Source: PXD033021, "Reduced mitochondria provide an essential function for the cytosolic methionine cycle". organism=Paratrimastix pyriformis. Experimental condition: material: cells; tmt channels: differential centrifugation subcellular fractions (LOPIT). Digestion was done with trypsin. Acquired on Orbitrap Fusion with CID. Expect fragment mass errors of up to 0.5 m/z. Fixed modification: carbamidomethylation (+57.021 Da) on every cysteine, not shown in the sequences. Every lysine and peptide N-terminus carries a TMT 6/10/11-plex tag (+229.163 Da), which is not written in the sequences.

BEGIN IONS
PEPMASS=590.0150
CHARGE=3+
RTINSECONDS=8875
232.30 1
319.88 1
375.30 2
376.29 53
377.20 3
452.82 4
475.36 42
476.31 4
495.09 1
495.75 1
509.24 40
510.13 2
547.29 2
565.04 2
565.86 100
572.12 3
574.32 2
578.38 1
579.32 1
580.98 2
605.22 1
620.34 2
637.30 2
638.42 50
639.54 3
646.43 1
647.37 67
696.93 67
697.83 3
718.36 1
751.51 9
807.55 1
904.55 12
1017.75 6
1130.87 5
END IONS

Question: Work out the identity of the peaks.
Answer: 565.86 (b8++), 647.37 (b9++), 696.93 (b10++), 376.29 (y1), 638.42 (y3), 475.36 (y2), 509.24 (b7++), 904.55 (b6), 751.51 (y4), 1017.75 (b7), 452.82 (b6++), 476.31 (y2 13C), 639.54 (y3 13C), 377.20 (y1 13C), 620.34 (y3-H2O)

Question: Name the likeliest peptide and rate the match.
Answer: YPDIADILYVK
Match probability: 99%